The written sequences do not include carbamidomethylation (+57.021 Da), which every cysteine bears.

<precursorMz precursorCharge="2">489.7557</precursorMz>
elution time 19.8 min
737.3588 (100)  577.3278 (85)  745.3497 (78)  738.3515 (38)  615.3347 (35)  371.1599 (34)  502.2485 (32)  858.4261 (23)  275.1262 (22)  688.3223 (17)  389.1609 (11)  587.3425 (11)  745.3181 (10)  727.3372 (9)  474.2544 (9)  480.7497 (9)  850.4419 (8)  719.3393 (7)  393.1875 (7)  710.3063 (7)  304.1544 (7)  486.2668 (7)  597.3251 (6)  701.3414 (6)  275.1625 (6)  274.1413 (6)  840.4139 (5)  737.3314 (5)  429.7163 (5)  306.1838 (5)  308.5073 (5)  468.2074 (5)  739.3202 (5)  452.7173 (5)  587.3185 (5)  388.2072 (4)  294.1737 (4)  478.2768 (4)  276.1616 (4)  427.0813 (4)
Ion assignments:
276.1616 → y2
480.7497 → precursor-H2O^2
577.3278 → y5
719.3393 → y6-H2O
737.3588 → y6
850.4419 → y7
Potential peptides:
1) AGICSTITR (almost certain)
Modified residues: only the fixed ones | Monoisotopic mass: 977.4964 Da | Mass error: +0.4 ppm | Intensity explained: 33% | Neutral mass: 977.497 Da | Residues the ladder does not order: A1-G2, S5-I7, T8-R9

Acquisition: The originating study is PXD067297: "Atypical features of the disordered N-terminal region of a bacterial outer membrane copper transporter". The sample was prepared from Caulobacter vibrioides NA1000. Sample conditions: strain: NA1000; medium: PYE. Cleavage enzyme: trypsin. Note that the instrument was timsTOF Pro.